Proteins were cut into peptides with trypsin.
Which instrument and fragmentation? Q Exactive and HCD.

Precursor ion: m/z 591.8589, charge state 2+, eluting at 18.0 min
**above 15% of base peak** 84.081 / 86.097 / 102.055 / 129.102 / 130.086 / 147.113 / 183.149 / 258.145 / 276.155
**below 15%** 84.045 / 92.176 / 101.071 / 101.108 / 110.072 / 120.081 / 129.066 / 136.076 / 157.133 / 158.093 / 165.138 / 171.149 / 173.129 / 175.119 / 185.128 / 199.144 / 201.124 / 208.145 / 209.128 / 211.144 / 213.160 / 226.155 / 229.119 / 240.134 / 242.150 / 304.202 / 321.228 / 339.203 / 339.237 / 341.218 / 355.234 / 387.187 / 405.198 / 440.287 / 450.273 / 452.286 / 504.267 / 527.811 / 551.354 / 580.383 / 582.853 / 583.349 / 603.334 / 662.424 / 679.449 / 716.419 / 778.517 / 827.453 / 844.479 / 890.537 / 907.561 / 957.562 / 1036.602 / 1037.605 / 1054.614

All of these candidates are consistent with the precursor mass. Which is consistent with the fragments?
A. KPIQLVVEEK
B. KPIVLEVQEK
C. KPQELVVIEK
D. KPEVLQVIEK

Answer: A
The b and y ions that match come to 17 for A, 10 for B, 8 for C and 8 for D.

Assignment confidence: 99%
Fragment ions: 147.113 y1; 276.155 y2; 405.198 y3; 504.267 y4; 603.334 y5; 716.419 y6; 844.479 y7; 957.562 y8; 1054.614 y9; 527.811 y9(2+); 226.155 b2; 339.237 b3; 580.383 b5; 679.449 b6; 778.517 b7; 907.561 b8; 1036.602 b9; 129.102 y1-H2O; 130.086 y1-NH3; 258.145 y2-H2O; 387.187 y3-H2O; 827.453 y7-NH3; 208.145 b2-H2O; 209.128 b2-NH3; 321.228 b3-H2O; 450.273 b4-NH3; 662.424 b6-NH3; 890.537 b8-NH3; 101.108 a1; 582.853 precursor-H2O(2+); 583.349 precursor-NH3(2+); 171.149 internal VV-CO; 183.149 internal PI-CO; 199.144 internal VV; 201.124 internal VE-CO; 211.144 internal PI; 213.160 internal LV; 229.119 internal VE; 242.150 internal IQ; 339.203 internal PIQ; 341.218 internal QLV; 355.234 internal IQL; 440.287 internal QLVV; 452.286 internal PIQL; 551.354 internal PIQLV; 84.045 E-H2O immonium; 84.081 K-NH3 immonium; 86.097 L/I immonium; 101.071 Q immonium; 102.055 E immonium; 1037.605 b9 M+1